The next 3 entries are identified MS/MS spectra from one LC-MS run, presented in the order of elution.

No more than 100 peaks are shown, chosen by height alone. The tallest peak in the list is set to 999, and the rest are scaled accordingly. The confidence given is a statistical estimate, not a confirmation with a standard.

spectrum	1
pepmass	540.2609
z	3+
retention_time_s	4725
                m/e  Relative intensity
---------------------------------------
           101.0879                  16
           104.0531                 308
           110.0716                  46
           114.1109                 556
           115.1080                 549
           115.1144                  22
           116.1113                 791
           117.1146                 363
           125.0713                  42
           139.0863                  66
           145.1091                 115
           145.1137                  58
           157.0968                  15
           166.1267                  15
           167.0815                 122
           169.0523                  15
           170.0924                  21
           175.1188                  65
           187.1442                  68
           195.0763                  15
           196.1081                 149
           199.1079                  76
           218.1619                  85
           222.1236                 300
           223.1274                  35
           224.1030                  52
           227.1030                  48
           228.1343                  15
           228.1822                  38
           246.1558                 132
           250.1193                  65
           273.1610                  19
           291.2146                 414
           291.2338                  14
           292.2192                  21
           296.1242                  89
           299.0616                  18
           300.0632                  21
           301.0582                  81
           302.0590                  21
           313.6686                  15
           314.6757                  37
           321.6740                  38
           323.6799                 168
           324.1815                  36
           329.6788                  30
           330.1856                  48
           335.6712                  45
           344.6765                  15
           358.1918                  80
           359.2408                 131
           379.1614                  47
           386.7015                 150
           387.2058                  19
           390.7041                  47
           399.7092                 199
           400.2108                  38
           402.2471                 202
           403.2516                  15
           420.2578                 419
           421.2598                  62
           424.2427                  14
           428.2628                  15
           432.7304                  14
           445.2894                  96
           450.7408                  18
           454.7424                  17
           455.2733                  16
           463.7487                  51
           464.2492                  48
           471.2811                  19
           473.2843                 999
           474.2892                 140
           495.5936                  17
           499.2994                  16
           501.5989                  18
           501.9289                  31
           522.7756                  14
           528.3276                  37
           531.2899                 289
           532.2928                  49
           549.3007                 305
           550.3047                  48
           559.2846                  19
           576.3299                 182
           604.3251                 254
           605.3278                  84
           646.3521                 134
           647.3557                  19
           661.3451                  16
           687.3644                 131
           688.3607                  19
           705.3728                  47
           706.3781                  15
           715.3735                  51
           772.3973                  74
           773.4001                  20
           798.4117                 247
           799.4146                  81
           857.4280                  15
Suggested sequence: [+144.1021]-TLNMTTS[+79.9663]PEEK[+144.1021] (confident, 98%)
Mods: an iTRAQ 4-plex tag on the N-terminus, phosphorylation on S7 and an iTRAQ 4-plex tag on K11
Molecular formula: C59[13C]6H112N15[15N]2O26PS
Protein match: GMP synthase [glutamine-hydrolyzing] (Gmps, Q3THK7)
Peaks accounted for: immonium M (104.0531), reporter ion (114.1109), reporter ion (115.1080), reporter ion (115.1144), reporter ion (116.1113), reporter ion (117.1146), whole tag (145.1091), PE-CO internal (199.1079), a_1 (218.1619), PE internal (227.1030), LN internal (228.1343), b_1 (246.1558), y_1 (291.2146), y_1 isotope (292.2192), y_4-H2O 2+ (314.6757), y_4 2+ (323.6799), y_4 2+ isotope (324.1815), y_5-H3PO4 2+ (358.1918), b_2 (359.2408), y_2-H2O (402.2471), y_2-H2O isotope (403.2516), y_2 (420.2578), y_2 isotope (421.2598), a_3 (445.2894), b_3-H2O (455.2733), b_3 (473.2843), b_3 isotope (474.2892), y_3-H2O (531.2899), y_3-H2O isotope (532.2928), y_3 (549.3007), y_3 isotope (550.3047), a_4 (576.3299), b_4 (604.3251), b_4 isotope (605.3278), y_4 (646.3521), y_4 isotope (647.3557), b_5-H2O (687.3644), b_5 (705.3728), b_5 isotope (706.3781), y_5-H3PO4 (715.3735)

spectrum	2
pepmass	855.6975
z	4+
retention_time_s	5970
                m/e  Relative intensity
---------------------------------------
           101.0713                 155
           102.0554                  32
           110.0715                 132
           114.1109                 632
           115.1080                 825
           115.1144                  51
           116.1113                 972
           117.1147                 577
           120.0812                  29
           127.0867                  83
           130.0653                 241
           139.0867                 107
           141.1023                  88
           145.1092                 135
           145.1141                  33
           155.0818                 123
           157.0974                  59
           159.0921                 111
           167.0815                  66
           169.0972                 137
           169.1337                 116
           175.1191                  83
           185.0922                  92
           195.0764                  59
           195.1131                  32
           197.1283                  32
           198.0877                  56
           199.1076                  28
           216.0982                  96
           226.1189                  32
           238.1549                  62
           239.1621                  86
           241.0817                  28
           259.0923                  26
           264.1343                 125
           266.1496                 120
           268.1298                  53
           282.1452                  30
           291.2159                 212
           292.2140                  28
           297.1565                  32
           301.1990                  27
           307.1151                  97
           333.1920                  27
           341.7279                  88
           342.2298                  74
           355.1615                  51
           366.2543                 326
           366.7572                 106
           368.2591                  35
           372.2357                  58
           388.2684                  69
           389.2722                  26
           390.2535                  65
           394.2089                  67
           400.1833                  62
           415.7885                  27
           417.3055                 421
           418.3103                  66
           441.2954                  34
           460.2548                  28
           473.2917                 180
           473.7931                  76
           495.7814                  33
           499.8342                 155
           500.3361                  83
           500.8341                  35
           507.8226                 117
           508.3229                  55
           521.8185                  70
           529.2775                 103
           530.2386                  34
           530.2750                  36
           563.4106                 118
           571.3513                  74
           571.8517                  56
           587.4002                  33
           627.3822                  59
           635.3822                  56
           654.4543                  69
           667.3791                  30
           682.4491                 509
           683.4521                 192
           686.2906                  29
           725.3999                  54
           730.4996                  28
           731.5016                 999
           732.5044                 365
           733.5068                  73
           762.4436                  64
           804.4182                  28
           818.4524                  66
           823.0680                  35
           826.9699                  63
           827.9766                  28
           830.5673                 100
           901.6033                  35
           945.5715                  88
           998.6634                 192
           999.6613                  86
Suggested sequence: [+144.1021]-K[+144.1021]PPAPPS[+79.9663]PVQSQSPSTNWS[+79.9663]PAVPAK[+144.1021]K[+144.1021] (fairly confident, 90%)
Mods: an iTRAQ 4-plex tag on the N-terminus, an iTRAQ 4-plex tag on K1, phosphorylation on S7, phosphorylation on S19, an iTRAQ 4-plex tag on K25 and an iTRAQ 4-plex tag on K26
Molecular formula: C137[13C]12H241N37[15N]4O46P2
Protein match: Serine/arginine repetitive matrix protein 1 (Srrm1, Q52KI8)
Peaks accounted for: immonium Q (101.0713), reporter ion (114.1109), reporter ion (115.1080), reporter ion (115.1144), reporter ion (116.1113), reporter ion (117.1147), PA-CO internal (141.1023), whole tag (145.1092), SP-CO internal (157.0974), immonium W (159.0921), SP-H2O internal (167.0815), PA internal (169.0972), PV-CO internal (169.1337), SP internal (185.0922), PP internal (195.1131), PV internal (197.1283), QS-H2O internal (198.0877), QS internal (216.0982), PPA internal (266.1496), y_1 (291.2159), b_4 2+ (341.7279), b_4 2+ isotope (342.2298), y_4 2+ (366.2543), y_4 2+ isotope (366.7572), b_5 2+ (390.2535), SQSP internal (400.1833), y_5 2+ (415.7885), b_1 (417.3055), b_1 isotope (418.3103), PAK[+144.1021] internal (441.2954), PPAPP internal (460.2548), b_7-H3PO4 2+ (473.2917), b_7-H3PO4 2+ isotope (473.7931), y_7 2+ (499.8342), y_7 2+ isotope (500.3361), y_7 2+ 2nd isotope (500.8341), b_8-H3PO4 2+ (521.8185), y_2 (563.4106), b_9-H3PO4 2+ (571.3513), b_9-H3PO4 2+ isotope (571.8517), y_9-H3PO4 2+ (627.3822), b_10-H3PO4 2+ (635.3822), a_4 (654.4543), b_4 (682.4491), b_4 isotope (683.4521), PPS[+79.9663]PVQ internal (686.2906), y_4 (731.5016), y_4 isotope (732.5044), y_4 2nd isotope (733.5068), y_13-H3PO4 2+ (826.9699), y_5 (830.5673), y_6 (901.6033), b_7-H3PO4 (945.5715), y_7 (998.6634), y_7 isotope (999.6613)

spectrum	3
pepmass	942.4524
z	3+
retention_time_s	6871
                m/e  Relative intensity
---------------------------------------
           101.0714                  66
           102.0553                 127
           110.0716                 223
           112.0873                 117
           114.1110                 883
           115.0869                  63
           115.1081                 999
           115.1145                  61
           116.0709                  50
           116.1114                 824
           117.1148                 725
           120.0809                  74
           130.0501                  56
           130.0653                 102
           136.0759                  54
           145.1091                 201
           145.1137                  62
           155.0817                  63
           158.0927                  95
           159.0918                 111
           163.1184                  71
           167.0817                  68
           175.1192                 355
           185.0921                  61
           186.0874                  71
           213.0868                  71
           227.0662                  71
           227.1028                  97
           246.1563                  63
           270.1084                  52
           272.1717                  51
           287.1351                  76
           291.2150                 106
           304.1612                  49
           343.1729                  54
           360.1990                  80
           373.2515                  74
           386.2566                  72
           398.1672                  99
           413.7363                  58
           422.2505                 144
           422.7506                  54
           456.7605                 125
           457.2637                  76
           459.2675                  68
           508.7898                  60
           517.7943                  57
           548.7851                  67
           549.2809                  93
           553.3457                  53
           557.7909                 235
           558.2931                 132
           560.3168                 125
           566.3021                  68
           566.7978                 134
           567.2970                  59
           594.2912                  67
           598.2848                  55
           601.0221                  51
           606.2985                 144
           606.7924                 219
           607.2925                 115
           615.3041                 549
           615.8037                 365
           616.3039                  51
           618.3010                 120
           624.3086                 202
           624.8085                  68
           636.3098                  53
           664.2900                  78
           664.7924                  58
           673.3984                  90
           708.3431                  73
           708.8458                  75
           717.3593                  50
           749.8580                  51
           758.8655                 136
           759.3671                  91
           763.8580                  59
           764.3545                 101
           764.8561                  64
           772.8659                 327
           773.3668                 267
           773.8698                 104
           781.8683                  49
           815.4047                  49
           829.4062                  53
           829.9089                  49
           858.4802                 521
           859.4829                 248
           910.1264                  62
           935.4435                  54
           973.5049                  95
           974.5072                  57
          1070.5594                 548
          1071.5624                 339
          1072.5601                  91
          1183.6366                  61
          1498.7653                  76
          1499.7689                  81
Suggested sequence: [+144.1021]-TLGRRDS[+79.9663]SDDWEIPDGQITVGQR (fairly confident, 90%) / [+144.1021]-TLGRRDSS[+79.9663]DDWEIPDGQITVGQR (doubtful, 10%)
The fragments leave the site open.
Mods: an iTRAQ 4-plex tag on the N-terminus and phosphorylation on S7
Molecular formula: C112[13C]3H186N36[15N]O44P
Protein match: Serine/threonine-protein kinase B-raf (Braf, P28028)
Peaks accounted for, taking the likeliest candidate: immonium Q (101.0714), immonium E (102.0553), immonium R-NH3 (112.0873), reporter ion (114.1110), reporter ion (115.1081), reporter ion (115.1145), reporter ion (116.1114), reporter ion (117.1148), whole tag (145.1091), y_1-NH3 (158.0927), immonium W (159.0918), y_1 (175.1192), PD-CO internal (185.0921), GQ internal (186.0874), PD internal (213.0868), b_1 (246.1563), PDG internal (270.1084), y_3-NH3 (343.1729), y_3 (360.1990), PDGQ internal (398.1672), b_6-NH3 2+ (413.7363), b_6 2+ (422.2505), b_6 2+ isotope (422.7506), b_7-H3PO4 2+ (456.7605), b_7-H3PO4 2+ isotope (457.2637), y_4 (459.2675), b_9-H3PO4 2+ (557.7909), b_9-H3PO4 2+ isotope (558.2931), y_5 (560.3168), b_10-H3PO4 2+ (615.3041), b_10-H3PO4 2+ isotope (615.8037), b_10-H3PO4 2+ 2nd isotope (616.3039), b_10 2+ (664.2900), b_10 2+ isotope (664.7924), y_6 (673.3984), b_11-H3PO4 2+ (708.3431), b_11-H3PO4 2+ isotope (708.8458), b_12-H3PO4 2+ (772.8659), b_12-H3PO4 2+ isotope (773.3668), b_12-H3PO4 2+ 2nd isotope (773.8698), b_13-H3PO4 2+ (829.4062), b_13-H3PO4 2+ isotope (829.9089), y_8 (858.4802), y_8 isotope (859.4829), b_15-H3PO4 2+ (935.4435), y_9 (973.5049), y_9 isotope (974.5072), y_10 (1070.5594), y_10 isotope (1071.5624), y_10 2nd isotope (1072.5601), y_11 (1183.6366), y_13 (1498.7653), y_13 isotope (1499.7689)

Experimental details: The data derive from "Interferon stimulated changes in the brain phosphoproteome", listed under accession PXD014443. The sample originates from Mus musculus. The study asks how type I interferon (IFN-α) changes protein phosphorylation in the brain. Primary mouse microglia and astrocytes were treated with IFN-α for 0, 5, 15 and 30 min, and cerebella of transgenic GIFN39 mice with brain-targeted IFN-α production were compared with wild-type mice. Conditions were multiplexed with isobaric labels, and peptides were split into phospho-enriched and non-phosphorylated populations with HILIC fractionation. Urea/thiourea lysis, reduction/alkylation, trypsin digestion, 4-plex iTRAQ labelling, phosphopeptide enrichment into single, multi and non-phosphorylated pools, offline HILIC fractionation (10 fractions), DDA on Q Exactive Plus. Conditions of this sample: material: primary astrocytes; extract: singly phosphorylated peptides; fraction: 2. Enzyme: trypsin.